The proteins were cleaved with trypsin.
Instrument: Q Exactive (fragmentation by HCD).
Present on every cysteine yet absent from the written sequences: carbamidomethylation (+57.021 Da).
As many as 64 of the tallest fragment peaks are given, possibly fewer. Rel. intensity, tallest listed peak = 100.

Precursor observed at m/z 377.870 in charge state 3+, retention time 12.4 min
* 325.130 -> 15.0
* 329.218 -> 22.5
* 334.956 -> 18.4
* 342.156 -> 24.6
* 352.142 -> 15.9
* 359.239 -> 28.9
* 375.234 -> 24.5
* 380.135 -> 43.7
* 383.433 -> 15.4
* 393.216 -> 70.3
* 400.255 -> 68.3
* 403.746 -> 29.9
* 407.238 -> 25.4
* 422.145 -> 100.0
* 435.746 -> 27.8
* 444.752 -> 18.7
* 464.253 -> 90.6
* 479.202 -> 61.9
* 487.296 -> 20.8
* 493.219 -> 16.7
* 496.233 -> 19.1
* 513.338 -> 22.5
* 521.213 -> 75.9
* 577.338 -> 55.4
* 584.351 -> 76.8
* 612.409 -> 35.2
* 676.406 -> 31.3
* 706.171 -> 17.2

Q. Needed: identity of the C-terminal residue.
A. Lysine, written K.

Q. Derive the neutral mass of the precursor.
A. Using (m/z − 1.00728) × 3, the mass is 1130.588 Da.

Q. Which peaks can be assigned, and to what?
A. y4 (464.25), y3 (393.22), y4-CH4SO (400.26), y5 (577.34), y6-CH4SO (612.41), y6 (676.41), y8-CH4SO^2+ (403.75), y8^2+ (435.75), y7^2+ (407.24), internal FGH (342.16), y7-CH4SO^2+ (375.23), y5-CH4SO (513.34), y3-CH4SO (329.22)

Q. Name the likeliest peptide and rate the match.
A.
1. NFGHVLAVM[Oxidation]K, 99%